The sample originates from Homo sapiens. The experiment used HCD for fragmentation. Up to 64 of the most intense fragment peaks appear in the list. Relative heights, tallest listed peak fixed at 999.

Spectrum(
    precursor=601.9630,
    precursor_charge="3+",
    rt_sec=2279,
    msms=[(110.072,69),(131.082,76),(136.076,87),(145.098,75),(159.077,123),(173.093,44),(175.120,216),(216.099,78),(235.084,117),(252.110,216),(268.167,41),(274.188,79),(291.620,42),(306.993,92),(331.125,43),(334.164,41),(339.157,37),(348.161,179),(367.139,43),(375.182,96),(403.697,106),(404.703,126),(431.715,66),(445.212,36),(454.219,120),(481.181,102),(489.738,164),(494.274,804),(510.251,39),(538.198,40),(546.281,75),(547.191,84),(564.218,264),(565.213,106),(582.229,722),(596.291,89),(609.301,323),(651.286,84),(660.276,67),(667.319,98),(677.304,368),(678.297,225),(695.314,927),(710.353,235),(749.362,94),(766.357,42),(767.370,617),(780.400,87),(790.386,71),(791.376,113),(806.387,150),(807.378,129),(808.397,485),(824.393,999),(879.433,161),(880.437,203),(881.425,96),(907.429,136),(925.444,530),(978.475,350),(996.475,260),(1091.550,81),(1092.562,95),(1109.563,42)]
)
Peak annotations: [(824.393, "y8"), (695.314, "b6"), (494.274, "y4"), (582.229, "b5"), (767.370, "y7"), (925.444, "y9"), (808.397, "b7"), (677.304, "b6-H2O"), (978.475, "y10-H2O"), (609.301, "y5"), (564.218, "b5-H2O"), (996.475, "y10"), (710.353, "y6"), (175.120, "y1"), (252.110, "b2"), (348.161, "b6 2+"), (489.738, "y10-H2O 2+"), (879.433, "b8"), (806.387, "y8-H2O"), (907.429, "y9-H2O"), (404.703, "b7 2+"), (159.077, "internal TG"), (454.219, "y9-H2O 2+"), (235.084, "b2-NH3"), (791.376, "b7-NH3"), (403.697, "y8-H2O 2+"), (481.181, "b4"), (667.319, "a6"), (375.182, "y7-H2O 2+"), (1092.562, "y11-H2O isotope"), (749.362, "y7-H2O"), (596.291, "precursor-NH3 3+"), (136.076, "imm Y"), (780.400, "a7"), (1091.550, "y11-H2O"), (274.188, "y2"), (216.099, "internal NT"), (131.082, "internal TG-CO"), (145.098, "internal AT-CO"), (546.281, "y11-H2O 2+"), (790.386, "b7-H2O"), (110.072, "imm H"), (173.093, "internal AT"), (367.139, "b3"), (331.125, "internal DNT"), (1109.563, "y11"), (291.620, "b5 2+"), (510.251, "b10-H2O 2+"), (339.157, "b6-H2O 2+")]
Suggested sequence: NHDNTLLATGGTDGYVR, confident, 99%
Modifications: none; Formula: C75H118N24O28; Theoretical neutral mass: 1802.8547 Da; Precursor error: +6.9 ppm; Intensity explained: 89%; Bond coverage: 14 of 16; Protein: Guanine nucleotide-exchange factor SEC12 (PREB, Q9HCU5); Location: 163-179; Taxon: Homo sapiens; Order not fixed by the main ion series: N1-H2, G14-Y15